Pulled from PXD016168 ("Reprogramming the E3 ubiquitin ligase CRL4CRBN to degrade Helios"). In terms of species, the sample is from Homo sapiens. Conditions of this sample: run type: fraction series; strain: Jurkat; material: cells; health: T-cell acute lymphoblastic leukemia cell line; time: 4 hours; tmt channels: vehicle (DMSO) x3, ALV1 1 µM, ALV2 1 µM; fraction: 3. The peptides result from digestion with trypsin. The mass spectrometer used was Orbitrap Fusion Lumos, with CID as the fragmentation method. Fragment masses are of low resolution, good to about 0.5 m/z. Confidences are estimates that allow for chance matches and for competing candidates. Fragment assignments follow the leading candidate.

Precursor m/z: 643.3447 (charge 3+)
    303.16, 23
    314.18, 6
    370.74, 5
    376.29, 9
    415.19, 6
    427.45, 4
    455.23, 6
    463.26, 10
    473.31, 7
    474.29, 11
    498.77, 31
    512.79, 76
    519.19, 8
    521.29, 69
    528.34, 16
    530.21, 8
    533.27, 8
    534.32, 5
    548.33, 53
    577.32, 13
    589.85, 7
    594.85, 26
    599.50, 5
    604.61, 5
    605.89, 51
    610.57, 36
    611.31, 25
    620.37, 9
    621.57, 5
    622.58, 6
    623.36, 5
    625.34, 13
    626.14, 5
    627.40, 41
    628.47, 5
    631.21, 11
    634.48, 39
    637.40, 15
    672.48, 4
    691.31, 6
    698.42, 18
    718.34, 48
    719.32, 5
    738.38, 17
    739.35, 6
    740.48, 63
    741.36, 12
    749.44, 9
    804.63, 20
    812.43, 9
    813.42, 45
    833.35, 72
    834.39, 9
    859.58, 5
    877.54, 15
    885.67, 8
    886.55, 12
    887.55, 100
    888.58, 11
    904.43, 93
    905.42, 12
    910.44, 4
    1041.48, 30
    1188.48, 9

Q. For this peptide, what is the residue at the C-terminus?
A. Arginine (R).

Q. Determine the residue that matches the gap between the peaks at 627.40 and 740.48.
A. Measured gap 113.08 versus residue mass 113.08: a match to leucine or isoleucine (L/I).

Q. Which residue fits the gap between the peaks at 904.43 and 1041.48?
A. The interval measures 137.05 and matches histidine (H), residue mass 137.06.

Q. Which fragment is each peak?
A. [(303.16, "y2+ +QR"), (533.27, "y4+ +TE"), (718.34, "y6+ +GQ"), (833.35, "y7+ +D"), (904.43, "y8+ +A"), (1041.48, "y9+ +H"), (521.29, "y9++"), (1188.48, "y10+ +F"), (594.85, "y10++"), (528.34, "b3+ +(+229.16)-GQL"), (627.40, "b4+ +V"), (740.48, "b5+ +L"), (887.55, "b6+ +F"), (512.79, "b7++ +H"), (548.33, "b8++ +A"), (605.89, "b9++ +D"), (634.48, "b10++ +G"), (698.42, "b11++ +Q"), (813.42, "b13++ +TE"), (877.54, "b14++ +Q"), (812.43, "y14-H2O++"), (625.34, "b10-H2O++"), (804.63, "b13-H2O++"), (599.50, "a4+"), (859.58, "a6+"), (637.40, "precursor-H2O+++"), (628.47, "b4+ isotope"), (719.32, "y6+ isotope"), (741.36, "b5+ isotope"), (834.39, "y7+ isotope"), (888.58, "b6+ isotope"), (905.42, "y8+ isotope")]

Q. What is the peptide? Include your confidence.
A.
1) (+229.16)-GQLVLFHADGQTEQR	99%